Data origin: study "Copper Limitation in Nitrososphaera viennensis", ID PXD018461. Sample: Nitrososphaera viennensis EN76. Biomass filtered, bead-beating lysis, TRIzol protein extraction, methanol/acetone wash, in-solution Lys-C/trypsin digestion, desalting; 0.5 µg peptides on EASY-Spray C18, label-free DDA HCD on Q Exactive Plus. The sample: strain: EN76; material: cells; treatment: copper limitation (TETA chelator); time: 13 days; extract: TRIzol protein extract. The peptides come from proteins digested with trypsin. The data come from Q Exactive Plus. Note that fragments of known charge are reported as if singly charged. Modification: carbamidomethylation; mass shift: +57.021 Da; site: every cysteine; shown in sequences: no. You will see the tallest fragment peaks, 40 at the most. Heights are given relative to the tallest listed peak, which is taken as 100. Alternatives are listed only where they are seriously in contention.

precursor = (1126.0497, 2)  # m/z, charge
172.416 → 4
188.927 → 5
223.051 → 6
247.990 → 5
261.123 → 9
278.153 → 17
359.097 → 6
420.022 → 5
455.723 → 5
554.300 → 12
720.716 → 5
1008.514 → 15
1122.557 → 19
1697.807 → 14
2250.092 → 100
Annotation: 278.153 = y2; 554.300 = y4; 1008.514 = b8; 1122.557 = b9; 1697.807 = b14
ID: FYEALREVNPSPYMYLMK
How sure: about even, 60%
Not ruled out: anything else (about even, 40%)
Precursor neutral mass: 2250.085 Da